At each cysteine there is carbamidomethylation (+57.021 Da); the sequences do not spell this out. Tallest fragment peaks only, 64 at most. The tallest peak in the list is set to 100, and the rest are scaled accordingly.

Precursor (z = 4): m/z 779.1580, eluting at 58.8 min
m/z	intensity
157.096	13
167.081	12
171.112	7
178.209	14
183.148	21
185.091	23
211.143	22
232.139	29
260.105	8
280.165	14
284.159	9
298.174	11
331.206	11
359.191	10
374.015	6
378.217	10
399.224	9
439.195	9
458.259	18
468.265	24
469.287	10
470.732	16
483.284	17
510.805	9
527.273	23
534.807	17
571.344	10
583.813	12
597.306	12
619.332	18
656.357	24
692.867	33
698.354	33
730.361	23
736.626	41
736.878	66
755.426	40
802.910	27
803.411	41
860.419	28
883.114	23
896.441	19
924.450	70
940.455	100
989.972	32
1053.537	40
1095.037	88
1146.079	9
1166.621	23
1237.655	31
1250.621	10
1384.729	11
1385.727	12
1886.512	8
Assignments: 232.139 -> y_2 | 331.206 -> y_3 | 468.265 -> y_4 | 597.306 -> y_5 | 698.354 -> y_6 | 940.455 -> y_8 | 470.732 -> y_8++ | 1053.537 -> y_9 | 527.273 -> y_9++ | 1166.621 -> y_10 | 583.813 -> y_10++ | 1237.655 -> y_11 | 619.332 -> y_11++ | 1384.729 -> y_12 | 692.867 -> y_12++ | 802.910 -> y_14++ | 860.419 -> y_15++ | 924.450 -> y_17++ | 989.972 -> y_18++ | 1095.037 -> y_20++ | 730.361 -> y_20+++ | 736.626 -> y_27++++ | 171.112 -> b_2 | 157.096 -> internal-VG | 167.081 -> internal-PS-H2O | 183.148 -> internal-PL-CO | 185.091 -> internal-PS | 211.143 -> internal-PL | 260.105 -> internal-MGA | 280.165 -> internal-PSI-H2O | 298.174 -> internal-PSI | 359.191 -> internal-TEK | 399.224 -> internal-PSIT | 439.195 -> internal-GYFA | 458.259 -> internal-TEKV | 656.357 -> internal-PSITEK | 736.878 -> y_27++++ iso1 | 803.411 -> y_14++ iso1 | 1385.727 -> y_12 iso1
Matches:
  VAPSITEKVPLMGADGYFALINQTEHVGR, near certain
PTMs: none
Monoisotopic mass: 3112.6016 Da
Bonds covered: 16 of 28
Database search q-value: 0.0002
Taxon: Mycolicibacterium smegmatis
Order not fixed by the main ion series: V1-A2, P3-V9, P10-L11, G13-A14, G16-Y17, N22-Q23, G28-R29

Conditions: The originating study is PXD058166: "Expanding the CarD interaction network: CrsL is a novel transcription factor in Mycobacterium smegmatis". The sample comes from Mycolicibacterium smegmatis. Experimental condition: material: cells; genotype: CarD-FLAG; treatment: anhydrotetracycline induction; dose: 1 ng/mL anhydrotetracycline; time: stationary phase (24 h); medium: Middlebrook 7H9 with 0.2% glycerol and 0.05% Tween 80; extract: anti-FLAG immunoprecipitation eluate. Digestion: trypsin. The measurements used Orbitrap Fusion Lumos as the mass spectrometer and HCD for fragmentation.